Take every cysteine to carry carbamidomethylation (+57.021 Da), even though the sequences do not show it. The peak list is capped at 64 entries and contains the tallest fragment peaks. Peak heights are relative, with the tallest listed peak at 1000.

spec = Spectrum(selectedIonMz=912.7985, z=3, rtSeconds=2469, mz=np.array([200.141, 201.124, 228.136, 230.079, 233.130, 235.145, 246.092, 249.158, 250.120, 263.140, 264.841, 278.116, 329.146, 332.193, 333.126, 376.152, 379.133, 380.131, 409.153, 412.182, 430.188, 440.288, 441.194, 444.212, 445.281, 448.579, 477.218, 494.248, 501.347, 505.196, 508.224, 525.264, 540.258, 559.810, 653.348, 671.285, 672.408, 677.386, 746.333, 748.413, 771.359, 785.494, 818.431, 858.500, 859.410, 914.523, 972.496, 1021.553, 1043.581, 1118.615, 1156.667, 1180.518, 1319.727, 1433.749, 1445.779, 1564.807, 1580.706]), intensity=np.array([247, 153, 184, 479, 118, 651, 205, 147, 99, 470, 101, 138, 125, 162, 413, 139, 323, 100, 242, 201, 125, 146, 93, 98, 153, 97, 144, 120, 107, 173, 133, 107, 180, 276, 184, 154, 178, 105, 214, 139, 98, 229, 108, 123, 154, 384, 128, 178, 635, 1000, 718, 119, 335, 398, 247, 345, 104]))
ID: DNVTLNNNQYELSLPYDEIQLIK
Reliability: 90%
Other contenders: -
PTMs: none | Calculated monoisotopic mass: 2735.3654 Da | Error: +3.0 ppm | Explained intensity: 26% | Neutral mass: 2735.374 Da | Order not shown by the fragments: D1-N2, L5-N7, N8-L14, D17-I19, Q20-K23
Ion assignments:
- 230.079: b2
- 329.146: b3
- 376.152: internal-PYD
- 412.182: b4-H2O
- 430.188: b4
- 501.347: y4
- 505.196: internal-PYDE
- 525.264: b5-H2O
- 559.810: y9 2+
- 746.333: internal-PYDEIQ
- 771.359: b7
- 858.500: y7
- 1021.553: y8
- 1118.615: y9

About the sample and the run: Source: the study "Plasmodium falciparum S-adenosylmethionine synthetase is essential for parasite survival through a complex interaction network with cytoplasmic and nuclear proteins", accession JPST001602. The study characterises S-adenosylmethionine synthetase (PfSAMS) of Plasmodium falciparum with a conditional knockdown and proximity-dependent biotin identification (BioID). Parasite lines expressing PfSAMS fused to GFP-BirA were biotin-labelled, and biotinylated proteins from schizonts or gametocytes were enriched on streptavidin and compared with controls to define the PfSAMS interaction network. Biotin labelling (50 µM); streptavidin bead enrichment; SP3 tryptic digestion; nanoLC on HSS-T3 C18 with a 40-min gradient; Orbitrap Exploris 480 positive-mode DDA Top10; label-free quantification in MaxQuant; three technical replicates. The sample was digested using trypsin. Fragmented using HCD.